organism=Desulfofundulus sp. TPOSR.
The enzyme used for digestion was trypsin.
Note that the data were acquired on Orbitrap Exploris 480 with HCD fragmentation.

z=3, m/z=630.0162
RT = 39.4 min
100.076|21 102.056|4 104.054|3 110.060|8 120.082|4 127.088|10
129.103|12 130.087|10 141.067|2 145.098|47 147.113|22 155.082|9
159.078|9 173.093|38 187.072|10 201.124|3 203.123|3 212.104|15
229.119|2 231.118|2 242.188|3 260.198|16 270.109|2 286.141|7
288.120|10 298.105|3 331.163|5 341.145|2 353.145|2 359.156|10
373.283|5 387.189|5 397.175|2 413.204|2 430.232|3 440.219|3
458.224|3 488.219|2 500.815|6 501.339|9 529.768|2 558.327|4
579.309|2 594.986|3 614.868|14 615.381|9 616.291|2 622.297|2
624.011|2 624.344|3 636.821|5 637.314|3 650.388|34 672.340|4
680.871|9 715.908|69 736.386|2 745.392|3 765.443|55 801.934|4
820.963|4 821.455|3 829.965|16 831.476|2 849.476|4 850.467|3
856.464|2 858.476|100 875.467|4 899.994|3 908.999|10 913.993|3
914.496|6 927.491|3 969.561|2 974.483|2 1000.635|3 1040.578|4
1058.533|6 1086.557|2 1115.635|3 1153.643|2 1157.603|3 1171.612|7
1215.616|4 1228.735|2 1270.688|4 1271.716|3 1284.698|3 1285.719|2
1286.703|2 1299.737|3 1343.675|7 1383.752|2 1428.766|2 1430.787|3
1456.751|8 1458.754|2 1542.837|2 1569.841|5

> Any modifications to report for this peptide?
Negative.

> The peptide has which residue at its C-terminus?
K (lysine).

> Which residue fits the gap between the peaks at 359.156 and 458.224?
The gap amounts to 99.068; the matching residue is valine (V) at residue mass 99.068.

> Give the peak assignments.
147.113 -> y1, 260.198 -> y2, 373.283 -> y3, 501.339 -> y5, 500.815 -> y9^2+, 558.327 -> y10^2+, 1228.735 -> y11, 614.868 -> y11^2+, 650.388 -> y12^2+, 715.908 -> y13^2+, 765.443 -> y14^2+, 829.965 -> y15^2+, 858.476 -> y16^2+, 908.999 -> y17^2+, 173.093 -> b2, 359.156 -> b4, 458.224 -> b5, 129.103 -> y1-H2O, 130.087 -> y1-NH3, 242.188 -> y2-H2O, 820.963 -> y15-H2O^2+, 821.455 -> y15-NH3^2+, 849.476 -> y16-H2O^2+, 899.994 -> y17-H2O^2+, 155.082 -> b2-H2O, 212.104 -> b3-H2O, 341.145 -> b4-H2O, 440.219 -> b5-H2O, 145.098 -> a2, 331.163 -> a4, 430.232 -> a5, 624.011 -> p-H2O^3+, 624.344 -> p-NH3^3+, 141.067 -> TG-H2O internal, 159.078 -> TG internal, 187.072 -> GE internal, 201.124 -> EV-CO internal, 203.123 -> VM-CO internal, 229.119 -> EV internal, 231.118 -> VM internal, 270.109 -> TGE-H2O internal, 286.141 -> GEV internal, 288.120 -> TGE internal, 387.189 -> TGEV internal, 102.056 -> imm(E), 104.054 -> imm(M)

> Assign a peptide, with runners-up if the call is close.
ATGEVMAIDRTLEGALLK (confidence 99%)

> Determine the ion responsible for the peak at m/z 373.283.
The annotation at m/z 373.283 is y3, which stands for the last 3 residues (LLK), charge 1+.

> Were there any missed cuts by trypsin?
1, on the C-terminal side of R10.

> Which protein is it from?
Carbamoyl phosphate synthase large chain (carB, A0A6N7IS69, Desulfofundulus thermobenzoicus), residues 378 to 395 (not unique: other genes encoding it, 1).